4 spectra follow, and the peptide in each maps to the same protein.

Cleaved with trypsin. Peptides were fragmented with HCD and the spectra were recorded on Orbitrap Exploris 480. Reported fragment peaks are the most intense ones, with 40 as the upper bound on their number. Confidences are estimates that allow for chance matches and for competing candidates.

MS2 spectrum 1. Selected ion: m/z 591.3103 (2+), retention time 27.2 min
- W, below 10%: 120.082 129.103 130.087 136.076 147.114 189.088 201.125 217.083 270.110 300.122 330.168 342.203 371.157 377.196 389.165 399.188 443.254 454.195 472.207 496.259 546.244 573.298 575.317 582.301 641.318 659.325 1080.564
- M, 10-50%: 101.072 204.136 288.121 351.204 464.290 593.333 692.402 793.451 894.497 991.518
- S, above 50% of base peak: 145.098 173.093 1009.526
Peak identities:
* 120.082 = immonium F
* 129.103 = y(1)-H2O
* 130.087 = y(1)-NH3
* 145.098 = a(2)
* 147.114 = y(1)
* 173.093 = b(2)
* 189.088 = internal DT-CO
* 201.125 = internal TV
* 204.136 = y(2)
* 217.083 = internal DT
* 270.110 = b(3)-H2O
* 288.121 = b(3)
* 330.168 = internal TVE
* 342.203 = internal VEL
* 351.204 = y(3)
* 371.157 = b(4)-H2O
* 389.165 = b(4)
* 443.254 = internal TVEL
* 464.290 = y(4)
* 472.207 = b(5)-H2O
* 496.259 = y(9)-H2O 2+
* 575.317 = y(5)-H2O
* 582.301 = precursor-H2O 2+
* 593.333 = y(5)
* 692.402 = y(6)
* 793.451 = y(7)
* 894.497 = y(8)
* 991.518 = y(9)-H2O
* 1009.526 = y(9)
* 1080.564 = y(10)
Peptide: TADTTVELFGK - 99%

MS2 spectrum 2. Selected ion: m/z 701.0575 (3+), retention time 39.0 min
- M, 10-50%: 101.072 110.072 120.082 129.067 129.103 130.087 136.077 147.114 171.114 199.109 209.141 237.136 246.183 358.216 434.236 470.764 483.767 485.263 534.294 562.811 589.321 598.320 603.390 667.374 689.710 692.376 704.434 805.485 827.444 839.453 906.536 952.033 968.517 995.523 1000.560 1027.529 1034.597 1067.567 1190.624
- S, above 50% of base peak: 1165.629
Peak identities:
* 101.072 = internal GA-CO
* 120.082 = immonium F
* 129.067 = internal GA
* 129.103 = y(1)-H2O
* 130.087 = y(1)-NH3
* 147.114 = y(1)
* 171.114 = a(2)
* 199.109 = b(2)
* 246.183 = y(2)
* 358.216 = internal PFI
* 534.294 = b(9) 2+
* 562.811 = b(10) 2+
* 589.321 = b(11)-H2O 2+
* 598.320 = b(11) 2+
* 603.390 = y(5)
* 667.374 = y(18) 3+
* 704.434 = y(6)
* 805.485 = y(7)
* 906.536 = y(8)
* 952.033 = y(17) 2+
* 968.517 = b(8)
* 1000.560 = y(18) 2+
* 1034.597 = y(10)
* 1067.567 = b(9)
Peptide: TPEELRELVGATTTPFIVK - 99%

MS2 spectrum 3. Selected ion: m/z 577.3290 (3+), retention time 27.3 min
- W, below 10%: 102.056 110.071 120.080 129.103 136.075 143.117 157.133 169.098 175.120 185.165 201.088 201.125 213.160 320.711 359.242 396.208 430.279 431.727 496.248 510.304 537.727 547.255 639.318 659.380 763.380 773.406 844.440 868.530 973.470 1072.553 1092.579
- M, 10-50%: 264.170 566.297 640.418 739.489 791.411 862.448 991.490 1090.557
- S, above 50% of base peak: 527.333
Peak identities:
* 102.056 = immonium E
* 110.071 = immonium H
* 169.098 = internal PA
* 175.120 = y(1)
* 185.165 = a(2)
* 201.088 = internal AE
* 213.160 = b(2)
* 264.170 = y(5) 2+
* 320.711 = y(6) 2+
* 359.242 = y(3)
* 396.208 = b(8) 2+
* 430.279 = y(4)
* 431.727 = b(9) 2+
* 496.248 = b(10) 2+
* 510.304 = y(5)-NH3
* 527.333 = y(5)
* 566.297 = b(5)
* 640.418 = y(6)
* 739.489 = y(7)
* 773.406 = b(8)-H2O
* 791.411 = b(8)
* 844.440 = b(9)-H2O
* 862.448 = b(9)
* 868.530 = y(8)
* 991.490 = b(10)
* 1072.553 = b(11)-H2O
* 1090.557 = b(11)
Peptide: VLDHTPGAAEVLPAIAR - 99%

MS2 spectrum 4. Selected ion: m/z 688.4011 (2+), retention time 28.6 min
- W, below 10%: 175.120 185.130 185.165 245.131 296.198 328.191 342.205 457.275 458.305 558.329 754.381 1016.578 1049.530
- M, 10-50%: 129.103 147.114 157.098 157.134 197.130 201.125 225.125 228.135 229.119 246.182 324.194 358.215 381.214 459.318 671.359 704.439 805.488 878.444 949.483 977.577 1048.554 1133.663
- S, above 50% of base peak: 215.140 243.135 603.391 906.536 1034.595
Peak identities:
* 129.103 = y(1)-H2O
* 147.114 = y(1)
* 157.098 = internal VG
* 215.140 = a(2)
* 225.125 = b(2)-H2O
* 228.135 = internal VGA
* 243.135 = b(2)
* 245.131 = internal PF
* 246.182 = y(2)
* 324.194 = b(3)-H2O
* 342.205 = b(3)
* 358.215 = internal PFI
* 381.214 = b(4)-H2O
* 558.329 = y(11)-H2O 2+
* 603.391 = y(5)
* 704.439 = y(6)
* 805.488 = y(7)
* 906.536 = y(8)
* 977.577 = y(9)
* 1016.578 = y(10)-H2O
* 1034.595 = y(10)
* 1133.663 = y(11)
Peptide: ELVGATTTPFIVK - 99%
Further peaks fit a co-eluting peptide: EVVVAAQDELFR [z=2] - y(1) 175.120, b(2) 229.119, b(3) 328.191, y(7) 878.444, y(8) 949.483, y(9) 1048.554

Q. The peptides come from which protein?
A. Alpha-hydroxy-acid oxidizing enzyme (C3Y92_10185, A0A4P6HLU6, Solidesulfovibrio carbinolicus).

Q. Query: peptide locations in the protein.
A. TADTTVELFGK (67-77), TPEELRELVGATTTPFIVK (194-212), ELVGATTTPFIVK (200-212), VLDHTPGAAEVLPAIAR (240-256).

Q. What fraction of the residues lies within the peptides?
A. The covered part amounts to 47 of 340 residues (14%).